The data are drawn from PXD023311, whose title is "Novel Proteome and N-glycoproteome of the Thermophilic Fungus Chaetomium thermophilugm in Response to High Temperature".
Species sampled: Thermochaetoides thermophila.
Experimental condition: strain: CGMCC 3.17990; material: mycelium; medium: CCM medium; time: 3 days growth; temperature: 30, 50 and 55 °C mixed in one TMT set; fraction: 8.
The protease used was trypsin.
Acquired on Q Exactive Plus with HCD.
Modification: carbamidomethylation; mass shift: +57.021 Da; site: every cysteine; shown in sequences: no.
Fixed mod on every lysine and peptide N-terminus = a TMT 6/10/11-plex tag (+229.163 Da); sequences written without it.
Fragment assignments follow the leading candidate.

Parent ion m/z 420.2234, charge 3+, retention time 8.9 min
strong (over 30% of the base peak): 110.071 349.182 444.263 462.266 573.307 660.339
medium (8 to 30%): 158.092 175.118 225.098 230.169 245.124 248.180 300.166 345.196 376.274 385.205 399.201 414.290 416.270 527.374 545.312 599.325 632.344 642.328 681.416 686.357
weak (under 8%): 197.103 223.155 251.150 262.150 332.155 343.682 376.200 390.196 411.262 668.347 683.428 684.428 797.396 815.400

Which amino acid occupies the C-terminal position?
Arginine [R].

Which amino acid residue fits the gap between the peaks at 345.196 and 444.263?
Between the peaks lies a gap of 99.067, matching valine (V), for which the residue mass is 99.068.

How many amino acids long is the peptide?
Residue count: 9.

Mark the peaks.
immonium H = 110.071, y1-NH3 = 158.092, y1 = 175.118, internal SH-CO = 197.103, internal HL-CO = 223.155, internal SH = 225.098, tag ion = 230.169, y2-NH3 = 245.124, internal HL = 251.150, y2 = 262.150, y5^2 = 300.166, y3-NH3 = 332.155, y6^2 = 343.682, b1 = 345.196, y3 = 349.182, b5-H2O^2 = 390.196, b5^2 = 399.201, a2 = 416.270, b2 = 444.263, y4 = 462.266, a3 = 545.312, b3 = 573.307, y5 = 599.325, a4 = 632.344, b4-H2O = 642.328, b4 = 660.339, y6-H2O = 668.347, y6 = 686.357, b5 = 797.396, y7 = 815.400

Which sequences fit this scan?
  DVESHLSSR | 0.99

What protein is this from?
Large ribosomal subunit protein uL22 (CTHT_0067970, G0SGY1, Chaetomium thermophilum), residues 166 to 174.

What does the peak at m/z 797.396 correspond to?
Peak at m/z 797.396, assigned b5: the first 5 residues (DVESH), charge 1+.